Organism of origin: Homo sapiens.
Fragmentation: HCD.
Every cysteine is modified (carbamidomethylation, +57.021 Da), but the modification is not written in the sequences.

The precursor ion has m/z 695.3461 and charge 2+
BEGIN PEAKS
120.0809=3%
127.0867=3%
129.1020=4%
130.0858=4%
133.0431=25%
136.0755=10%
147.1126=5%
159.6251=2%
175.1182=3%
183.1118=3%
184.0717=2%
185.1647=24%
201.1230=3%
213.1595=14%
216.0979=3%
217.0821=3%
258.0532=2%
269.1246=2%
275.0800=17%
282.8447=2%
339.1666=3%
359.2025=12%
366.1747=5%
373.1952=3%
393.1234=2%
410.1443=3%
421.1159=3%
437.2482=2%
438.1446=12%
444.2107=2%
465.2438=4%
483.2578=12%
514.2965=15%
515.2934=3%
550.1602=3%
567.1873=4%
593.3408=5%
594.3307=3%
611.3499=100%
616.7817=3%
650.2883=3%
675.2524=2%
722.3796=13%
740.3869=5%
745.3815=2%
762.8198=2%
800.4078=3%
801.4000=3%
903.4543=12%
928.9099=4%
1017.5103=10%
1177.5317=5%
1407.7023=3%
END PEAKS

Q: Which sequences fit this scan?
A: LVCNYEPPGNVK, 99%

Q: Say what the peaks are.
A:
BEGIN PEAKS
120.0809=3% [unknown]
127.0867=3% [unknown]
129.1020=4% [y1-H2O]
130.0858=4% [y1-NH3]
133.0431=25% [imm. C(cam)]
136.0755=10% [imm. Y]
147.1126=5% [y1]
159.6251=2% [unknown]
175.1182=3% [unknown]
183.1118=3% [unknown]
184.0717=2% [unknown]
185.1647=24% [a2]
201.1230=3% [unknown]
213.1595=14% [b2]
216.0979=3% [unknown]
217.0821=3% [unknown]
258.0532=2% [unknown]
269.1246=2% [int PGN]
275.0800=17% [int CN]
282.8447=2% [unknown]
339.1666=3% [unknown]
359.2025=12% [unknown]
366.1747=5% [int PPGN]
373.1952=3% [b3]
393.1234=2% [unknown]
410.1443=3% [unknown]
421.1159=3% [unknown]
437.2482=2% [unknown]
438.1446=12% [int CNY]
444.2107=2% [unknown]
465.2438=4% [int PPGNV]
483.2578=12% [unknown]
514.2965=15% [y5]
515.2934=3% [unknown]
550.1602=3% [unknown]
567.1873=4% [int CNYE]
593.3408=5% [unknown]
594.3307=3% [y6-NH3]
611.3499=100% [y6]
616.7817=3% [unknown]
650.2883=3% [b5]
675.2524=2% [unknown]
722.3796=13% [y7-H2O]
740.3869=5% [y7]
745.3815=2% [unknown]
762.8198=2% [unknown]
800.4078=3% [unknown]
801.4000=3% [unknown]
903.4543=12% [y8]
928.9099=4% [unknown]
1017.5103=10% [y9]
1177.5317=5% [y10]
1407.7023=3% [unknown]
END PEAKS

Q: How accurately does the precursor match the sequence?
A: Theoretical m/z = 695.3452, thus error = +1.3 ppm.

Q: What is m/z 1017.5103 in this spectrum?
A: The peak at m/z 1017.5103 belongs to y9, i.e. the last 9 residues (NYEPPGNVK), charge 1+.

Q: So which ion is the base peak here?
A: m/z 611.3499 = y6; the last 6 residues (PPGNVK), charge 1+.

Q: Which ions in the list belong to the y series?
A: y1, y5, y6, y7, y8, y9 and y10.